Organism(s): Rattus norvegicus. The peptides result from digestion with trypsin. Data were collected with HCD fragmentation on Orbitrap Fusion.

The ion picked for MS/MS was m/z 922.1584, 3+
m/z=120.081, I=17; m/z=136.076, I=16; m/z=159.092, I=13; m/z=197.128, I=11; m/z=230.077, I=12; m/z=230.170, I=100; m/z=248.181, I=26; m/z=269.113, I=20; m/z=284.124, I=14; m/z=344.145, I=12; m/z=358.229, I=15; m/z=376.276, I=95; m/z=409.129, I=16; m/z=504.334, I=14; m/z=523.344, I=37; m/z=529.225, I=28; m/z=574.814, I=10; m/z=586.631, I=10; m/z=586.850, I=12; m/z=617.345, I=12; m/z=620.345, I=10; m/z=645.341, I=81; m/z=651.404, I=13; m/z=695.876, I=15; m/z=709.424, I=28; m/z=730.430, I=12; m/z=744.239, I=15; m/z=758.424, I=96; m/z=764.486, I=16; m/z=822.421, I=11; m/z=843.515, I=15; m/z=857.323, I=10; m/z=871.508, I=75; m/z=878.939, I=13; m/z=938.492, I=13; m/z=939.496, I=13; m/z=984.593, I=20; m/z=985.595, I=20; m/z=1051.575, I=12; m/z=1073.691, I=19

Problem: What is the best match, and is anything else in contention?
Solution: [TMT6plex]-QGTELLIQSDNDAVINDWFK[TMT6plex] (secure, 99%)

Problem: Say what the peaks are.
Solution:
m/z 120.081: imm(F)
m/z 159.092: imm(W)
m/z 230.077: internal-DN
m/z 230.170: tag ion
m/z 358.229: b1
m/z 376.276: y1
m/z 523.344: y2
m/z 617.345: a4
m/z 645.341: b4
m/z 709.424: y3
m/z 730.430: a5
m/z 758.424: b5
m/z 843.515: a6
m/z 871.508: b6
m/z 938.492: y5
m/z 939.496: y5 iso1
m/z 984.593: b7
m/z 985.595: b7 iso1
m/z 1051.575: y6

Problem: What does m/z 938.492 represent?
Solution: m/z 938.492 is due to y5, that is, the last 5 residues (NDWFK), charge 1+.

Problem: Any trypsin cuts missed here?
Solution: None.